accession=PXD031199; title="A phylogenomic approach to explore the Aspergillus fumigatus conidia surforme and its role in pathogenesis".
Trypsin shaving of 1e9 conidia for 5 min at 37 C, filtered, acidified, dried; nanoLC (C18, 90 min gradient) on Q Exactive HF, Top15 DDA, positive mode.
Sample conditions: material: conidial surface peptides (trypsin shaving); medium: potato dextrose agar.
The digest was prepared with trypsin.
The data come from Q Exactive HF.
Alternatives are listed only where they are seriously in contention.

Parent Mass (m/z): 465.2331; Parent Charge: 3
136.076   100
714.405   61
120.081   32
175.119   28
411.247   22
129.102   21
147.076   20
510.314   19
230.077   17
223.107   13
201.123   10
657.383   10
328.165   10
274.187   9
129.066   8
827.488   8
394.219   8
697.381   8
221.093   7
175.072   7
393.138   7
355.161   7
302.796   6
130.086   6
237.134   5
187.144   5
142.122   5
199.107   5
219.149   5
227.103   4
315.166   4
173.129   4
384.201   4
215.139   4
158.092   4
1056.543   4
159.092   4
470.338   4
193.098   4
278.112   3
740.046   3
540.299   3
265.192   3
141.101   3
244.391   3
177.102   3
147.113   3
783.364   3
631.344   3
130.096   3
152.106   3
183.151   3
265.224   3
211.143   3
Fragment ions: 175.119 -> y(1) | 274.187 -> y(2) | 411.247 -> y(3) | 510.314 -> y(4) | 657.383 -> y(5) | 714.405 -> y(6) | 827.488 -> y(7) | 175.072 -> b(2) | 158.092 -> y(1)-NH3 | 394.219 -> y(3)-NH3 | 697.381 -> y(6)-NH3 | 147.076 -> a(2) | 193.098 -> int(YG-CO) | 221.093 -> int(YG) | 230.077 -> int(GGD) | 237.134 -> int(VH) | 278.112 -> int(YGG) | 384.201 -> int(FVH) | 393.138 -> int(YGGD) | 120.081 -> imm F | 136.076 -> imm Y
First choice: SSYGGDIGFVHVR (prob. 99%)
Mods: none; Formula: C62H92N18O19; Source protein: SnoaL-like domain-containing protein (AFUA_4G09280, Q4WPH5); Location: 111-123; Precursor neutral mass: 1392.677 Da; Termini: one end was not made by the enzyme